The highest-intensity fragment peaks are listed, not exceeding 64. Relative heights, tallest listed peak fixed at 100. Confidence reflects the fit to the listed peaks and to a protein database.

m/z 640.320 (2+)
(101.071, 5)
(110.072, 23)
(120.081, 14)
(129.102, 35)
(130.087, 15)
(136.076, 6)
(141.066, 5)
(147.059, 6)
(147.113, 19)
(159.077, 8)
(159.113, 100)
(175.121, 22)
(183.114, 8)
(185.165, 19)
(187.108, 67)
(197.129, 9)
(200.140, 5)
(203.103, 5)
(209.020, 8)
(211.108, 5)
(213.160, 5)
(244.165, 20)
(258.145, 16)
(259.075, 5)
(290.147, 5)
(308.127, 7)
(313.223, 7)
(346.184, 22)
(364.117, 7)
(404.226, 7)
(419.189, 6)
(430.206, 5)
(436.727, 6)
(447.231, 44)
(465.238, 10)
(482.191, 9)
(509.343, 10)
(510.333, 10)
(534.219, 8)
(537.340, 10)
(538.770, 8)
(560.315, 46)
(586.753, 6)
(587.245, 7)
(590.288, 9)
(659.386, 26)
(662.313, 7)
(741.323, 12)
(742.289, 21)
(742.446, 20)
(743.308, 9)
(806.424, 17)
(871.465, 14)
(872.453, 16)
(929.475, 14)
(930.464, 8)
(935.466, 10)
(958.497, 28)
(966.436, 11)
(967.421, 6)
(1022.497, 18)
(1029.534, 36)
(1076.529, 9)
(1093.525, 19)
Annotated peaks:
| m/z | ion |
|---|---|
| 159.113 | a2 |
| 187.108 | b2 |
| 560.315 | y5 |
| 447.231 | y4 |
| 1029.534 | y10-CH4SO |
| 958.497 | y9-CH4SO |
| 659.386 | y6 |
| 175.121 | y1 |
| 346.184 | y3 |
| 185.165 | internal-VL-CO |
| 1093.525 | y10 |
| 1022.497 | y9 |
| 806.424 | y7 |
| 258.145 | b3 |
| 871.465 | y8-CH4SO |
| 935.466 | y8 |
| 159.077 | internal-AS |
| 364.117 | internal-SEM(+15.99) |
| 213.160 | internal-VL |
| 430.206 | y4-NH3 |
| 141.066 | internal-AS-H2O |
Peptide: SVASEM(+15.99)VLTGNR [0.99]
Elemental formula: C51H90N16O20S
Matched intensity: 55%
Backbone bonds with an ion: 9 of 11
Neutral mass: 1278.625 Da
Residues the ladder does not order: S1-V2, G10-N11

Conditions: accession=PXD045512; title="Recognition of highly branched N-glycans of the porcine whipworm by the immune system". The material is from Trichuris suis. enzyme=trypsin. Instrument used: Q Exactive.